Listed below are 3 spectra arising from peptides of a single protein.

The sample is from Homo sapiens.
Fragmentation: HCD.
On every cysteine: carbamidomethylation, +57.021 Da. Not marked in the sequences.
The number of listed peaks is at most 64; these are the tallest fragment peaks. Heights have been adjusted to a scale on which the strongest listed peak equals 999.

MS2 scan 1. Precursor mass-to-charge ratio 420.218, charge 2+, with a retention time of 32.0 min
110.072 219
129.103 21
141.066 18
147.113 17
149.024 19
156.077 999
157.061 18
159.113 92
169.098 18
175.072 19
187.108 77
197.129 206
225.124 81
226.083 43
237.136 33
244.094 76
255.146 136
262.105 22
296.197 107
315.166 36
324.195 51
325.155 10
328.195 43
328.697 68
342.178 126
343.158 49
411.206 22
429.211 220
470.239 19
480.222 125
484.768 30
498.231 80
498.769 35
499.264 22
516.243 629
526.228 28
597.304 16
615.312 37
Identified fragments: 156.077 y1 +H, 255.146 y2 +V, 342.178 y3 +S, 429.211 y4 +S, 516.243 y5 +S, 615.312 y6 +V, 225.124 b2 +[-17.0265]-QL, 324.195 b3 +V, 237.136 y2-H2O, 498.231 y5-H2O, 597.304 y6-H2O, 197.129 a2, 296.197 a3, 157.061 internal-SS-H2O, 159.113 internal-VS-CO, 169.098 internal-VS-H2O, 175.072 internal-SS, 187.108 internal-VS, 244.094 internal-SSS-H2O, 262.105 internal-SSS, 110.072 immonium H
Top candidate: [-17.0265]-QLVSSSVH
Posterior probability: 99%

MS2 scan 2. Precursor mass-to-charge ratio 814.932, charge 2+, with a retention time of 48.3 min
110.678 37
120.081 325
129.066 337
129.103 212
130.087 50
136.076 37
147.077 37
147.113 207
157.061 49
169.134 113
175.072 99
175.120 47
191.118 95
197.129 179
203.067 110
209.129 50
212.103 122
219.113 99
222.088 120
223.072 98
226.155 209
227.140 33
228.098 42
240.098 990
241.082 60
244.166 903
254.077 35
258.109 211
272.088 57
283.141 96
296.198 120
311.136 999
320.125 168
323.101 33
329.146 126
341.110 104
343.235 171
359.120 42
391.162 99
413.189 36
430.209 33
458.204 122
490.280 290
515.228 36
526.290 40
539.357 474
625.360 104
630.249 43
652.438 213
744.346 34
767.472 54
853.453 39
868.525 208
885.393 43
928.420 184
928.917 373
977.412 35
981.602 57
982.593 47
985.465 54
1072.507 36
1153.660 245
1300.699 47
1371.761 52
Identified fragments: 147.113 y1 +K, 244.166 y2 +P, 343.235 y3 +V, 539.357 y5 +PV, 652.438 y6 +L, 767.472 y7 +D, 868.525 y8 +T, 981.602 y9 +L, 1153.660 y11 +GD, 1300.699 y12 +F, 1371.761 y13 +A, 258.109 b2 +EQ, 329.146 b3 +A, 977.412 b9, 129.103 y1-H2O, 130.087 y1-NH3, 226.155 y2-H2O, 227.140 y2-NH3, 240.098 b2-H2O, 241.082 b2-NH3, 311.136 b3-H2O, 458.204 b4-H2O, 515.228 b5-H2O, 630.249 b6-H2O, 1072.507 b10-H2O, 169.134 internal-PV-CO, 191.118 internal-AF-CO, 197.129 internal-PV, 219.113 internal-AF, 296.198 internal-PVV, 320.125 internal-FGD, 391.162 internal-AFGD, 120.081 immonium F
Top candidate: EQAFGDLTDLPVVPK
Posterior probability: 99%

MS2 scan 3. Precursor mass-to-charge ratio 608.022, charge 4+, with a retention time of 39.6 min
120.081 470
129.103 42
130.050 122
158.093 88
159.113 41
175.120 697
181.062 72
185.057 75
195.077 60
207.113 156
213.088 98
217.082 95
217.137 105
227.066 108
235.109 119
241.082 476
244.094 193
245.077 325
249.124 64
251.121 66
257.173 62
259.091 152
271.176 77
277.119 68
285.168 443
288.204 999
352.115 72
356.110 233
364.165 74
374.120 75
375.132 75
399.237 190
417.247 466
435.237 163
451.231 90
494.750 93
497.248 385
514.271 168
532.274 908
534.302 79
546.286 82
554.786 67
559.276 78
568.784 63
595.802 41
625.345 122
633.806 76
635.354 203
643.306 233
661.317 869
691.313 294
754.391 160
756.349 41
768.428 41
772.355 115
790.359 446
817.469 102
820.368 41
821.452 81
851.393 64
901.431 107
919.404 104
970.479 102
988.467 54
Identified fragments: 175.120 y1 +R, 288.204 y2 +I, 417.247 y3 +E, 532.274 y4 +D, 661.317 y5 +E, 790.359 y6 +E, 919.404 y7 +E, 285.168 b2 +RQ, 497.248 b4 +PD, 625.345 b5 +K, 754.391 b6 +E, 451.231 b7²⁺ +F, 494.750 b8²⁺ +S, 633.806 b10²⁺ +FM, 691.313 b11²⁺ +D, 158.093 y1-NH3, 271.176 y2-NH3, 399.237 y3-H2O, 643.306 y5-H2O, 772.355 y6-H2O, 970.479 b8-H2O, 559.276 b9-H2O²⁺, 257.173 a2, 207.113 internal-FS-CO, 213.088 internal-PD, 217.082 internal-DE-CO, 227.066 internal-DE-H2O, 235.109 internal-FS, 241.082 internal-EE-H2O, 245.077 internal-DE, 249.124 internal-EF-CO, 259.091 internal-EE, 277.119 internal-EF, 356.110 internal-DEE-H2O, 374.120 internal-DEE, 120.081 immonium F
Top candidate: RQPDKEFSFMDEEEEDEIR
Posterior probability: 99%

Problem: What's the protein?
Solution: Cdc42 effector protein 4 (CDC42EP4, Q9H3Q1).

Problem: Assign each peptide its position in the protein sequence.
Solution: QLVSSSVH (6-13), EQAFGDLTDLPVVPK (181-195), RQPDKEFSFMDEEEEDEIR (337-355).

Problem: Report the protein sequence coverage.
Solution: They account for 42 of the protein's 356 residues (12%).